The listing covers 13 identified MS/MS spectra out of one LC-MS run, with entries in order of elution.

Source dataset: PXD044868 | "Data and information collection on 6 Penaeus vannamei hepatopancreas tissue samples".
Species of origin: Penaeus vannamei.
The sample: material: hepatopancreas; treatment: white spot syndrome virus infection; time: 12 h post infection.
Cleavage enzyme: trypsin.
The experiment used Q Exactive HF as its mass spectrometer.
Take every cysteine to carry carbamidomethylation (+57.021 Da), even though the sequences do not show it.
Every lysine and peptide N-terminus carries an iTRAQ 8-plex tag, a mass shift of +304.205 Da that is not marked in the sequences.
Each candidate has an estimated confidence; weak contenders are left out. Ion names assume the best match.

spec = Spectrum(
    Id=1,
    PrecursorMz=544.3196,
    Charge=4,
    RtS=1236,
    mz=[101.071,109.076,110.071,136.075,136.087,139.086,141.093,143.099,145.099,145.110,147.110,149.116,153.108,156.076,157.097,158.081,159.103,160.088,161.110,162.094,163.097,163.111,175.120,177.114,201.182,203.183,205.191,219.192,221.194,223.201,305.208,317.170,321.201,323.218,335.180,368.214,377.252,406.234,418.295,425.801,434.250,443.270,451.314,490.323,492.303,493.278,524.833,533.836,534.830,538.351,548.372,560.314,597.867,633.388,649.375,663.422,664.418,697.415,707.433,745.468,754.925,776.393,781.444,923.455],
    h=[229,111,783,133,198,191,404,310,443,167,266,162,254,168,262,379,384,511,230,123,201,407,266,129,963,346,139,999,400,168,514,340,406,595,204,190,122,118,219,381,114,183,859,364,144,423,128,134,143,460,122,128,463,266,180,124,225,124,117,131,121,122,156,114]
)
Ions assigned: 451.314 -> y1 +K | 538.351 -> y2 +S | 781.444 -> y4 +DQ | 418.295 -> b1 +L | 425.801 -> b2^2+ +K | 490.323 -> b3^2+ +E | 533.836 -> b4^2+ +S | 597.867 -> b5^2+ +Q | 633.388 -> b6^2+ +A | 697.415 -> b7^2+ +Q | 754.925 -> b8^2+ +D | 649.375 -> y3-NH3 | 524.833 -> b4-H2O^2+ | 101.071 -> imm(Q)
Rank 1: LKESQAQDQSK
Estimated probability: 0.99
Mass error: +1.0 ppm | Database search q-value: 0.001

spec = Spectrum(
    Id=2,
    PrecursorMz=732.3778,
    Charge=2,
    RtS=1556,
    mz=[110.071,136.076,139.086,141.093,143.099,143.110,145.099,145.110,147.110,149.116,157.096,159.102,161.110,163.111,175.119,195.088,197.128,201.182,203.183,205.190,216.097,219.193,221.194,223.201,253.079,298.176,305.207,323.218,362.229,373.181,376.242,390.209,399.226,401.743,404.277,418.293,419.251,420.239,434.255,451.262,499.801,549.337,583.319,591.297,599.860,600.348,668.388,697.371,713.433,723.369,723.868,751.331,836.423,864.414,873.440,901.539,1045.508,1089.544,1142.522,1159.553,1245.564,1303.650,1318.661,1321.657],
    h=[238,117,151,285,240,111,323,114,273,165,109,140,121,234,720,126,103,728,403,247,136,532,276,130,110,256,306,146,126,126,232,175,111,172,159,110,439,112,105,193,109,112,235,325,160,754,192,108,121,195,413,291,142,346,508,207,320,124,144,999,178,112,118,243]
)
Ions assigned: 175.119 -> y1 +R | 390.209 -> y3 +SQ | 600.348 -> y5 +PI | 713.433 -> y6 +I | 1045.508 -> y9 +GDC | 419.251 -> b1 +N | 591.297 -> b3 +GD | 751.331 -> b4 +C | 864.414 -> b5 +I | 373.181 -> y3-NH3 | 583.319 -> y5-NH3 | 836.423 -> a5 | 723.369 -> prec-H2O^2+ | 723.868 -> prec-NH3^2+ | 298.176 -> int. PIS
Rank 1: NGDCIPISQR
Estimated probability: 0.99
Mass error: -6.5 ppm | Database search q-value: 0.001

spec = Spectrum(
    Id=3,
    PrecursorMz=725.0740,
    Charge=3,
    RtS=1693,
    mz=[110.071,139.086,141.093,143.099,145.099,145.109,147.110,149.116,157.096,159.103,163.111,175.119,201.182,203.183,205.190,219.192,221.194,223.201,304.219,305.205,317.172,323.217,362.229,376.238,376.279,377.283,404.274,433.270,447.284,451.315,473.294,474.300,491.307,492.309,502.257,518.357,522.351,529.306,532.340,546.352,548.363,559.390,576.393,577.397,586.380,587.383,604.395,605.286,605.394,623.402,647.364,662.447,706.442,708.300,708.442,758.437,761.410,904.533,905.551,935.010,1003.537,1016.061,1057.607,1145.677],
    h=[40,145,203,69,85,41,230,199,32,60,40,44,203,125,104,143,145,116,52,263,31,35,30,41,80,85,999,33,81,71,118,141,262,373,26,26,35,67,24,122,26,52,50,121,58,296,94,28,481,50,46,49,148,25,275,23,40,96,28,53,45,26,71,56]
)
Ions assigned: 175.119 -> y1 +R | 1057.607 -> y6 | 529.306 -> y6^2+ | 362.229 -> b1 +G | 433.270 -> b2 +A | 532.340 -> b3 +V | 647.364 -> b4 +D | 761.410 -> b6 +GG | 1003.537 -> b8 +IE | 110.071 -> imm(H)
Rank 1: GAVDGGIEIPHSEKR
Estimated probability: 0.90
Mass error: -5.1 ppm | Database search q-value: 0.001

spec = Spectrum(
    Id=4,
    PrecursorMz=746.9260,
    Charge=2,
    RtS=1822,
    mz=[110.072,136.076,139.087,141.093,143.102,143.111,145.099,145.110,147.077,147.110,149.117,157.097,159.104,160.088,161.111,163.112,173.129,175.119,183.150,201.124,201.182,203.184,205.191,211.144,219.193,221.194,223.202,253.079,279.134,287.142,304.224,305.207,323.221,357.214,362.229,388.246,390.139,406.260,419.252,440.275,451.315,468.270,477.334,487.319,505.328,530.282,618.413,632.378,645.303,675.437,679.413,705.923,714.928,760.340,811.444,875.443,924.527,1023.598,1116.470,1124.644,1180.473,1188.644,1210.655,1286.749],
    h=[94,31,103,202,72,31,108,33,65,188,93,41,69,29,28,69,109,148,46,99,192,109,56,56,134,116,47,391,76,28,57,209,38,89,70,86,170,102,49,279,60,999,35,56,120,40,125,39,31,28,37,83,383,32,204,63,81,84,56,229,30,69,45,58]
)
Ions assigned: 175.119 -> y1 +R | 875.443 -> y7 | 406.260 -> b1 +T | 505.328 -> b2 +V | 618.413 -> b3 +L | 811.444 -> y7-CH4SO | 924.527 -> y8-CH4SO | 1023.598 -> y9-CH4SO | 487.319 -> b2-H2O | 477.334 -> a2 | 714.928 -> prec-CH4SO^2+
Rank 1: TVLPM[Oxidation]NTQIR
Estimated probability: 0.90
Mass error: -0.8 ppm | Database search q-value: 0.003

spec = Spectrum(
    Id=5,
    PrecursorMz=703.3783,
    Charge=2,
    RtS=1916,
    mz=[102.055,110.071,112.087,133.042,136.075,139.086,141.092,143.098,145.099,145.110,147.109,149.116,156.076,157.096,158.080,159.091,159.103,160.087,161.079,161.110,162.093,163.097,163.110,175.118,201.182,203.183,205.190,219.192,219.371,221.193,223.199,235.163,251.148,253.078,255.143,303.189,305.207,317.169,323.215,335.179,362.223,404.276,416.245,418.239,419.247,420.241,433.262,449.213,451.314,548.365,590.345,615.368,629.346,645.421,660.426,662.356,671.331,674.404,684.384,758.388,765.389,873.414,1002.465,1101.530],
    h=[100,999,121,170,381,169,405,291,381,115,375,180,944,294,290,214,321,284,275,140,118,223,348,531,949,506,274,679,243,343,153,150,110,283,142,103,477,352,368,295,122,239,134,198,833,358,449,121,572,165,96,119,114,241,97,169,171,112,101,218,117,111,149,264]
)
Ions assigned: 175.118 -> y1 +R | 629.346 -> y5 | 758.388 -> y6 +E | 873.414 -> y7 +D | 1002.465 -> y8 +E | 404.276 -> b1 +V | 418.239 -> y3-NH3 | 102.055 -> imm(E) | 110.071 -> imm(H) | 112.087 -> imm(R-NH3)
Rank 1: VEDEGHLFR
Estimated probability: 0.90
Mass error: +8.3 ppm | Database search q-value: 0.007

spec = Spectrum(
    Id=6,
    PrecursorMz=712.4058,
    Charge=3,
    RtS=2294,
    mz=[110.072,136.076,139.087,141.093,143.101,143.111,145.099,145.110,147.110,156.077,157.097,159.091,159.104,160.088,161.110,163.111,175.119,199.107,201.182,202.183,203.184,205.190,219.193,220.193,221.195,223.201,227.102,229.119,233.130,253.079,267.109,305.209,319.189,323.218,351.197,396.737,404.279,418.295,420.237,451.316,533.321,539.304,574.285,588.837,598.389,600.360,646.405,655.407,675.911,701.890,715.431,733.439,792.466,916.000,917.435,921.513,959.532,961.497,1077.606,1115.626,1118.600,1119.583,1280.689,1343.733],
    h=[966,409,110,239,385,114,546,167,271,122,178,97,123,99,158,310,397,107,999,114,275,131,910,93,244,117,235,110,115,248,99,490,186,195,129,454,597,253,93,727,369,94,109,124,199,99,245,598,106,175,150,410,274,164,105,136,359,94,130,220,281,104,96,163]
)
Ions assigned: 451.316 -> y1 +K | 598.389 -> y2 +F | 655.407 -> y3 +G | 792.466 -> y4 +H | 396.737 -> y4^2+ | 921.513 -> y5 +E | 1077.606 -> y7 +GV | 539.304 -> y7^2+ | 588.837 -> y8^2+ +V | 701.890 -> y10^2+ +PE | 404.279 -> b1 +V | 533.321 -> b2 +E | 646.405 -> b3 +I | 733.439 -> b4 +S | 959.532 -> b6 +PE | 1115.626 -> b8 +VG | 1343.733 -> b10 +VE | 715.431 -> b4-H2O | 110.072 -> imm(H)
Rank 1: VEISPEVGVEHGFK
Estimated probability: 0.99
Mass error: +3.4 ppm | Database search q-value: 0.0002

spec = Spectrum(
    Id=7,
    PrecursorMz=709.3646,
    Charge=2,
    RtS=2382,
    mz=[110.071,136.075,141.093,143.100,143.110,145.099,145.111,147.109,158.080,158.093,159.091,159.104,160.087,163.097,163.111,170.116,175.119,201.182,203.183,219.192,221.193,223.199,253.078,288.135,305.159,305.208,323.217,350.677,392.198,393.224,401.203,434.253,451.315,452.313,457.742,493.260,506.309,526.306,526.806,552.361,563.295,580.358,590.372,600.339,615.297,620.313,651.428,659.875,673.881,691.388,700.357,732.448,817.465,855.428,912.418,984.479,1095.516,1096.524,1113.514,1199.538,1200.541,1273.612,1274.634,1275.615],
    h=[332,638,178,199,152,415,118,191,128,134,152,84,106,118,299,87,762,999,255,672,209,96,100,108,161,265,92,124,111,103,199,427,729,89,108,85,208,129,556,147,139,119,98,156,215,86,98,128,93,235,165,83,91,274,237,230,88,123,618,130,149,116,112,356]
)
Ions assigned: 175.119 -> y1 +R | 393.224 -> y3 +AF | 506.309 -> y4 +L | 855.428 -> y7 +GYE | 984.479 -> y8 +E | 434.253 -> b1 +E | 563.295 -> b2 +E | 620.313 -> b3 +G | 912.418 -> b5 +YE | 158.093 -> y1-NH3 | 305.159 -> y2-NH3 | 700.357 -> prec-H2O^2+ | 136.075 -> imm(Y)
Rank 1: EEGYELAFR
Estimated probability: 0.99
Mass error: -3.2 ppm | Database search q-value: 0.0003

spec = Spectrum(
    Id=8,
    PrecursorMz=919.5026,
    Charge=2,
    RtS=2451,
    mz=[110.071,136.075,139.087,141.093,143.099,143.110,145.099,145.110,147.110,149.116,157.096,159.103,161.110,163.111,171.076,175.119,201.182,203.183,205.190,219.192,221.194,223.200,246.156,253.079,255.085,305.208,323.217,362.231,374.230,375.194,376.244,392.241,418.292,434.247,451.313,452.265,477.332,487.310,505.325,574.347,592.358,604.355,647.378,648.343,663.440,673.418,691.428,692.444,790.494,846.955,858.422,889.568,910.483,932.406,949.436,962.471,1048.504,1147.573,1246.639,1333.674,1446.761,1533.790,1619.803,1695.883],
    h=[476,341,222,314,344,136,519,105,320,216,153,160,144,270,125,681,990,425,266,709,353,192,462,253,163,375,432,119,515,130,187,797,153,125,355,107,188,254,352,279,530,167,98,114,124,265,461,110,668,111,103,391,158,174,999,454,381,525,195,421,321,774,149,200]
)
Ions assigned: 175.119 -> y1 +R | 246.156 -> y2 +A | 375.194 -> y3 +E | 949.436 -> y8 | 1048.504 -> y9 +V | 1147.573 -> y10 +V | 1246.639 -> y11 +V | 1333.674 -> y12 +S | 1446.761 -> y13 +L | 392.241 -> b1 +S | 505.325 -> b2 +L | 592.358 -> b3 +S | 691.428 -> b4 +V | 790.494 -> b5 +V | 889.568 -> b6 +V | 932.406 -> y8-NH3 | 574.347 -> b3-H2O | 673.418 -> b4-H2O | 477.332 -> a2 | 136.075 -> imm(Y)
Rank 1: SLSVVVPAYNEEAR
Estimated probability: 0.99
Mass error: +1.0 ppm | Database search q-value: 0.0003

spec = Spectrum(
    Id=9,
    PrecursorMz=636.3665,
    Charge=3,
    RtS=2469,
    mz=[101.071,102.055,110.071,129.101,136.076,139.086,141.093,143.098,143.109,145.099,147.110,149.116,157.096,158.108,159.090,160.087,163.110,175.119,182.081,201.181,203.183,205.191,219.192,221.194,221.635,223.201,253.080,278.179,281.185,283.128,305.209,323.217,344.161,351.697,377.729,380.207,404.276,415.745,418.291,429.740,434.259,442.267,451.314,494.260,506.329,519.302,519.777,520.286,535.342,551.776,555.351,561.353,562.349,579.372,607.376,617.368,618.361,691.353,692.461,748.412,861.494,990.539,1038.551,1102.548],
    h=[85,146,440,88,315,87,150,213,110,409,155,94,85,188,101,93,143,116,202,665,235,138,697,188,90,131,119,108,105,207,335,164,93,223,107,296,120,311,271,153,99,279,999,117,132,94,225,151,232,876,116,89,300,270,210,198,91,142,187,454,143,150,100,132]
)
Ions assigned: 451.314 -> y1 +K | 579.372 -> y2 +Q | 692.461 -> y3 +L | 442.267 -> b1 +H | 221.635 -> b1^2+ | 555.351 -> b2 +L | 278.179 -> b2^2+ | 351.697 -> b3^2+ +M[Oxidation] | 380.207 -> b4^2+ +G | 429.740 -> b5^2+ +V | 494.260 -> b6^2+ +E | 1102.548 -> b7 +D | 551.776 -> b7^2+ | 562.349 -> y2-NH3 | 1038.551 -> b7-CH4SO | 101.071 -> imm(Q) | 102.055 -> imm(E) | 110.071 -> imm(H) | 305.209 -> whole tag
Rank 1: HLM[Oxidation]GVEDLLQK
Estimated probability: 0.99
Mass error: -1.6 ppm | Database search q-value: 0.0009

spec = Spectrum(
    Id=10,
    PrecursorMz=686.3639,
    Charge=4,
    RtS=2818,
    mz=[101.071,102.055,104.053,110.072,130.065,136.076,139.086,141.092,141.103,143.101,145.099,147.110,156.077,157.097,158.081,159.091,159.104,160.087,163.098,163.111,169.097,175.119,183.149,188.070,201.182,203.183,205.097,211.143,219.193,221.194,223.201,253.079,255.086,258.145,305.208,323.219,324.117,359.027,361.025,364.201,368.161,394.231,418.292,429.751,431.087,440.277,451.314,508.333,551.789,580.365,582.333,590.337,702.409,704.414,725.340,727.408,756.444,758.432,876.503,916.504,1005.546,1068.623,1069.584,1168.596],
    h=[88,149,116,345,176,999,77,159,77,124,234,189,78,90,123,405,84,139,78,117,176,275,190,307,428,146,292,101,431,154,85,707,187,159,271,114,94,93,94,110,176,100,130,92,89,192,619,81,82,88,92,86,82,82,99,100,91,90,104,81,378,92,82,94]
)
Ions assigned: 175.119 -> y1 +R | 702.409 -> y6 | 916.504 -> y8 +DV | 756.444 -> y10^2+ +YK | 725.340 -> b4 | 1168.596 -> b15-H2O^2+ | 102.055 -> imm(E) | 104.053 -> imm(M) | 136.076 -> imm(Y)
Rank 1: SM[Oxidation]EGYETLYKDVDVVTIR
Estimated probability: 0.90
Mass error: -5.2 ppm | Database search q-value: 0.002

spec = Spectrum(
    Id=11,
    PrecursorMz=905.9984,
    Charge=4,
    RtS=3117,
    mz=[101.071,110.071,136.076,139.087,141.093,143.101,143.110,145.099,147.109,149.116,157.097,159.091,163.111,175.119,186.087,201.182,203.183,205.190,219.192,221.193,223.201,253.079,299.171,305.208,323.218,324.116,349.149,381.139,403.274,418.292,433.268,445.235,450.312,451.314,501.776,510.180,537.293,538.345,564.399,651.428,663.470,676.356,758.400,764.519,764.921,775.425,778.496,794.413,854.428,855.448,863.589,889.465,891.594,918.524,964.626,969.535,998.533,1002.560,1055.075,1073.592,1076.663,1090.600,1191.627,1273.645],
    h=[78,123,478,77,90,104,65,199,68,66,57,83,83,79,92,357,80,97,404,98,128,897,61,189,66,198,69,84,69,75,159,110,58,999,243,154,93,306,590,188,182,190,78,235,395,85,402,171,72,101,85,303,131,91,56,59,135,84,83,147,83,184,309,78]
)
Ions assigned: 451.314 -> y1 +K | 564.399 -> y2 +I | 663.470 -> y3 +V | 778.496 -> y4 +D | 891.594 -> y5 +L | 1076.663 -> y7 +GQ | 433.268 -> b1 +Q | 676.356 -> b4 +GAD | 775.425 -> b5 +V | 889.465 -> b6 +N | 1002.560 -> b7 +L | 1073.592 -> b8 +A | 764.921 -> b12^2+ | 918.524 -> b15^2+ +PPL | 998.533 -> b16^2+ +C | 1055.075 -> b17^2+ +L | 1090.600 -> b18^2+ +A | 1191.627 -> b20^2+ +SD | 758.400 -> b5-NH3 | 186.087 -> int. GQ | 299.171 -> int. NLA | 349.149 -> int. YGQ | 101.071 -> imm(Q) | 136.076 -> imm(Y)
Rank 1: QGADVNLAIEGRPPLCLASDYGQLDVIK
Estimated probability: 0.99
Mass error: +4.2 ppm | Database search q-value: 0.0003

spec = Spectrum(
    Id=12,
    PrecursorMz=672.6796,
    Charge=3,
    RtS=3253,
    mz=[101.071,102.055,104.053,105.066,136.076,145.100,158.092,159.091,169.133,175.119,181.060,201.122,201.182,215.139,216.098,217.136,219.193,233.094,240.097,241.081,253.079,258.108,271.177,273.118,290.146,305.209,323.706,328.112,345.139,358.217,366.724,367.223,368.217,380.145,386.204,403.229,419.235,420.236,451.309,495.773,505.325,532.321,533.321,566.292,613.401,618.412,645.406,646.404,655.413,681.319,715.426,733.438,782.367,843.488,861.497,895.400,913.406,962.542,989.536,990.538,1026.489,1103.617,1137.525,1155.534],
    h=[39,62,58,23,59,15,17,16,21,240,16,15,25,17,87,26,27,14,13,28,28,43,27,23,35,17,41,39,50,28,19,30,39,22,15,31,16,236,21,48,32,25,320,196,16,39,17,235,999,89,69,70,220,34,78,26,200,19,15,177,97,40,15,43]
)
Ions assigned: 175.119 -> y1 +R | 290.146 -> y2 +D | 403.229 -> y3 +L | 566.292 -> y4 +Y | 681.319 -> y5 +D | 782.367 -> y6 +T | 913.406 -> y7 +M | 1026.489 -> y8 +L | 1155.534 -> y9 +E | 420.236 -> b1 +D | 533.321 -> b2 +L | 646.404 -> b3 +L | 733.438 -> b4 +S | 861.497 -> b5 +Q | 990.538 -> b6 +E | 1103.617 -> b7 +L | 158.092 -> y1-NH3 | 273.118 -> y2-NH3 | 386.204 -> y3-NH3 | 895.400 -> y7-H2O | 1137.525 -> y9-H2O | 715.426 -> b4-H2O | 843.488 -> b5-H2O | 505.325 -> a2 | 618.412 -> a3 | 962.542 -> a6 | 201.122 -> int. LS | 216.098 -> int. SQ | 233.094 -> int. MT | 240.097 -> int. QE-H2O | 258.108 -> int. QE | 345.139 -> int. SQE | 380.145 -> int. TDY | 101.071 -> imm(Q) | 102.055 -> imm(E) | 104.053 -> imm(M) | 136.076 -> imm(Y)
Rank 1: DLLSQELMTDYLDR
Estimated probability: 0.99
Mass error: -0.9 ppm | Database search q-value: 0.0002

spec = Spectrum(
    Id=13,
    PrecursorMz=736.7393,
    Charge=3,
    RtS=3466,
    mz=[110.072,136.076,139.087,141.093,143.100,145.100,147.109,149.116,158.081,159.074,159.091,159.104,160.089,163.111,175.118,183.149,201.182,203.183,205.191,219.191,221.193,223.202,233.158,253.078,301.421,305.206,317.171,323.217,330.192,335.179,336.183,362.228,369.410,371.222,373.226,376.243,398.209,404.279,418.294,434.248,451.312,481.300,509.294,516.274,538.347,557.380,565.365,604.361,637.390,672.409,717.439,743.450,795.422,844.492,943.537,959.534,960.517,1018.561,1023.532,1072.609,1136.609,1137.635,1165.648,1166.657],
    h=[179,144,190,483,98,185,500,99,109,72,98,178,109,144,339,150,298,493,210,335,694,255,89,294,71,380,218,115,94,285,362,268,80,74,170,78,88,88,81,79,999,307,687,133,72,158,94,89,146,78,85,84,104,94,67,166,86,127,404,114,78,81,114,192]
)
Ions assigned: 175.118 -> y1 +R | 557.380 -> y5 | 672.409 -> y6 +D | 743.450 -> y7 +A | 844.492 -> y8 +T | 959.534 -> y9 +D | 1072.609 -> y10 +L | 565.365 -> b2 +FL | 795.422 -> b4 +DD | 1023.532 -> b6 +LD | 1136.609 -> b7 +L
Rank 1: FLDDLDLLDTADVLAVR
Estimated probability: 0.90
Mass error: -1.4 ppm | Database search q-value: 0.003